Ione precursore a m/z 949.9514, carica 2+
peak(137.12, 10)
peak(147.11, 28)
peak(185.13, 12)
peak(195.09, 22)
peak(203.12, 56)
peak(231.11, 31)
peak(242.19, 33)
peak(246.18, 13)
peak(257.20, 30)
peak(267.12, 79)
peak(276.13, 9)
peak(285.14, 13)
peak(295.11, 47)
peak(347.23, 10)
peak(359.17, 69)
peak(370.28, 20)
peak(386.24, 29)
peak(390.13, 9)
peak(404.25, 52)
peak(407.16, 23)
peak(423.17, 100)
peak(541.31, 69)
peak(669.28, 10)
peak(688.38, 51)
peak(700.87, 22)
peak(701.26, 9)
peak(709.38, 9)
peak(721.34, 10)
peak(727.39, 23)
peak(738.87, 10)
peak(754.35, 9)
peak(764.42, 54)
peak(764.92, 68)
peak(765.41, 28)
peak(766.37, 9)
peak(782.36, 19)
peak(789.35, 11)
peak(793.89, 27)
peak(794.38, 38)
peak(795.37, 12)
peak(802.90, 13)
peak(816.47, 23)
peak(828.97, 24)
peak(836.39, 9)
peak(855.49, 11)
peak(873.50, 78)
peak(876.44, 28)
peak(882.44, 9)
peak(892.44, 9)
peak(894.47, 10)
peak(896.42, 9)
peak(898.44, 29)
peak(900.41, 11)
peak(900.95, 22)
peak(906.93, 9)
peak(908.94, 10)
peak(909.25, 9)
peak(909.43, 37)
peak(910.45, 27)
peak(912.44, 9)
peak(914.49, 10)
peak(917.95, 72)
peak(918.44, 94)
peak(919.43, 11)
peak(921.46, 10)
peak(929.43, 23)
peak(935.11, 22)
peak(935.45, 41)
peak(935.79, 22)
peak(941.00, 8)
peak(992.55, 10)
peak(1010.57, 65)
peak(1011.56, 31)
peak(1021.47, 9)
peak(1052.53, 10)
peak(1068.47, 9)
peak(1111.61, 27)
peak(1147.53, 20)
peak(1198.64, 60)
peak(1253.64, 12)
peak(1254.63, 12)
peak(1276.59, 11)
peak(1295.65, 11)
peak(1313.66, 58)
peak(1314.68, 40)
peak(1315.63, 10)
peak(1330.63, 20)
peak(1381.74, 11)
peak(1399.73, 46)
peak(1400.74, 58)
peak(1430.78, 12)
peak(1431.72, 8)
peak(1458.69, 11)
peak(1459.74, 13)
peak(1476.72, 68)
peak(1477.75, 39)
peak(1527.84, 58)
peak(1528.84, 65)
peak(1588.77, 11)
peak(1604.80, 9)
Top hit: M[+15.9949]FQYDSTHGKFHGTVK [near certain]
PTMs: oxidation on M1
Monoisotopic mass: 1897.8781 Da
Explained intensity: 49%
Taxon: Homo sapiens
Labelled peaks: y1+ 147.11, b2-CH4SO+ 231.11, y2+ 246.18, a2+ 267.12, b2+ 295.11, y3+ 347.23, b3-CH4SO+ 359.17, y4-H2O+ 386.24, y4+ 404.25, internal-QYD 407.16, b3+ 423.17, y5+ 541.31, y6+ 688.38, b5+ 701.26, y13++ 738.87, y14-H2O++ 793.89, y14-NH3++ 794.38, y14++ 802.90, y7+ 816.47, y8-H2O+ 855.49, y8+ 873.50, y15++ 876.44, prec-CH4SO++ 917.95, prec-CH4SO++ isotope 918.44, y9-H2O+ 992.55, y9+ 1010.57, y10+ 1111.61, b10-CH4SO+ 1147.53, y11+ 1198.64, y12-H2O+ 1295.65, y12+ 1313.66, y13+ 1476.72, y14+ 1604.80

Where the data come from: Sample source (organism): Homo sapiens. Sample conditions: material: cultured colon cancer cells; method: Q Exactive LC-MS/MS. Acquired with HCD fragmentation.